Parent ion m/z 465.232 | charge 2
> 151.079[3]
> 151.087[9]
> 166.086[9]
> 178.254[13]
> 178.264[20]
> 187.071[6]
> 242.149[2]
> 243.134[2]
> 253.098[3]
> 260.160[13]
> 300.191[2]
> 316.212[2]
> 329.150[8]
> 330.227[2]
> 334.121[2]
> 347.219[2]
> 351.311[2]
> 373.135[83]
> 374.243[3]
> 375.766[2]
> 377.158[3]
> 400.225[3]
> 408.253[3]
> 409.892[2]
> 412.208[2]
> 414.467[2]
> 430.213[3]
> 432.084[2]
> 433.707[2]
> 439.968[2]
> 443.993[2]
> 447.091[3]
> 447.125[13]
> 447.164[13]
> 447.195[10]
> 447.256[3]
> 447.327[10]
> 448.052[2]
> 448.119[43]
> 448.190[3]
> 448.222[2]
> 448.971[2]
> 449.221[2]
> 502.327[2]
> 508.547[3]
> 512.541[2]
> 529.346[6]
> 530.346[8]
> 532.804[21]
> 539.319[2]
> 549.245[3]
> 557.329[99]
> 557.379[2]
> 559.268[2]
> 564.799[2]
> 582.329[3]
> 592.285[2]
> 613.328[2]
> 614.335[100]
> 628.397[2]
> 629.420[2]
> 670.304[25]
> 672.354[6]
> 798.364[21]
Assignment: GEADPSIQL [99%]
Formula: C39H64N10O16; Matched intensity: 41%; Cleavages seen: 5 of 8; Protein match: HEAT repeat-containing protein 6 (HEATR6, Q6AI08); Taxon: Homo sapiens; Order not fixed by the main ion series: G1-E2, P5-I7
Assigned peaks: y5 at 557.329; b4 at 373.135; b7 at 670.304; b8 at 798.364; y2 at 260.160; y6 at 672.354; b2 at 187.071; y2-H2O at 242.149; y2-NH3 at 243.134; y5-H2O at 539.319

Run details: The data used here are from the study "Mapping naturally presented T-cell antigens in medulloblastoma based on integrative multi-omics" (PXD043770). Species sampled: Homo sapiens. Sample details: material: brain tumor tissue; clinical group: medulloblastoma; extract: HLA class I immunoprecipitation (W6/32). The peptides went into the measurement without being digested by a protease. Instrument and fragmentation method: Orbitrap Fusion Lumos, CID.